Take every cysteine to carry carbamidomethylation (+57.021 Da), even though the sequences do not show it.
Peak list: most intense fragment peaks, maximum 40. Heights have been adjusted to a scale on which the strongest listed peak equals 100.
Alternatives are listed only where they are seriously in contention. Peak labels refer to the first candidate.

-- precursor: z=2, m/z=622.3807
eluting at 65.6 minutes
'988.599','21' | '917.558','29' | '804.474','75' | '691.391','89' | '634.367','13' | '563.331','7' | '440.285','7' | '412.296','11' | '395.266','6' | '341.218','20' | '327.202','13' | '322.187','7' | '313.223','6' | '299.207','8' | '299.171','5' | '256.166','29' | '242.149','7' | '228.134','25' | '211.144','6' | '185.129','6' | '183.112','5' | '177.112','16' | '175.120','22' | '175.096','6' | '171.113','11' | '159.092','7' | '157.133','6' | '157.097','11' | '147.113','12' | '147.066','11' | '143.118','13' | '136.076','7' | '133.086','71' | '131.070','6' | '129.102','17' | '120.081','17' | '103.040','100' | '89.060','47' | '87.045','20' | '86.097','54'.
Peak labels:
- y1, 175.120
- y5, 563.331
- y6, 634.367
- y7, 691.391
- y8, 804.474
- y9, 917.558
- y10, 988.599
- b2, 157.097
- b3, 256.166
- b4, 327.202
- b5, 440.285
- a2, 129.102
- a4, 299.207
- a5, 412.296
- internal VA-CO, 143.118
- internal AL-CO, 157.133
- internal VA, 171.113
- internal AL, 185.129
- internal GVA, 228.134
- internal LGA, 242.149
- internal LGAG, 299.171
- internal GVAL, 341.218
- immonium L/I, 86.097
- immonium F, 120.081
Candidates:
#1 VGVALLGAGIFAR (0.99)
Mods: none
Chemical formula: C58H98N16O14
Mass error: +1.6 ppm
Share of listed intensity explained: 61%
Bond coverage: 8 of 12
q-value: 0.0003
Protein match: NAD(P)-binding protein (SMACR_03815, A0A8S8ZHM1)
Location: 2-14
Taxon: Sordaria macrospora

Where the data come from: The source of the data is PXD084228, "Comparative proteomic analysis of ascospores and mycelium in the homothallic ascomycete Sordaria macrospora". Organism: Sordaria macrospora. Recorded for this sample: genotype: wild type; medium: SWG medium. Digestion: trypsin. The spectra come from Q Exactive HF, and fragmentation was by HCD.